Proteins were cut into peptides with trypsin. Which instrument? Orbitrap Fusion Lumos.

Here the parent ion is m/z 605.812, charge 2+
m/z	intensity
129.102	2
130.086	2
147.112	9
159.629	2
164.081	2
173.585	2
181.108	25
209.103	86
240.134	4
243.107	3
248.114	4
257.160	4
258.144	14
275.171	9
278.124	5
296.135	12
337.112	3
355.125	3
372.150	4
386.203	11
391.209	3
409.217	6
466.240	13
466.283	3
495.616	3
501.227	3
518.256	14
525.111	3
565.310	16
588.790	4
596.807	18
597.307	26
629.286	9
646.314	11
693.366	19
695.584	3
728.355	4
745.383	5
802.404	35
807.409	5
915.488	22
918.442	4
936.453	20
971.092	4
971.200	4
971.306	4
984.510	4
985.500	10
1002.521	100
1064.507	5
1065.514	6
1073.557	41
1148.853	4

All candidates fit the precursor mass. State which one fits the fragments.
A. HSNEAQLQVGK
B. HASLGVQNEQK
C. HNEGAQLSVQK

Result: B, HASLGVQNEQK. Matches among the b and y ions: 3 for A, 18 for B and 5 for C.

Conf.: 0.99
Fragment annotation:
129.102 y1-H2O
130.086 y1-NH3
147.112 y1
181.108 a2
209.103 b2
243.107 internal QN
257.160 y2-H2O
258.144 y2-NH3
275.171 y2
278.124 b3-H2O
296.135 b3
372.150 internal QNE
386.203 y3-H2O
391.209 b4-H2O
409.217 b4
466.240 b5
501.227 y4-NH3
518.256 y4
565.310 b6
596.807 p-H2O++
597.307 p-H2O++ M+1
629.286 y5-NH3
646.314 y5
693.366 b7
728.355 y6-NH3
745.383 y6
802.404 y7
807.409 b8
915.488 y8
918.442 b9-H2O
936.453 b9
984.510 y9-H2O
985.500 y9-NH3
1002.521 y9
1064.507 b10
1065.514 b10 M+1
1073.557 y10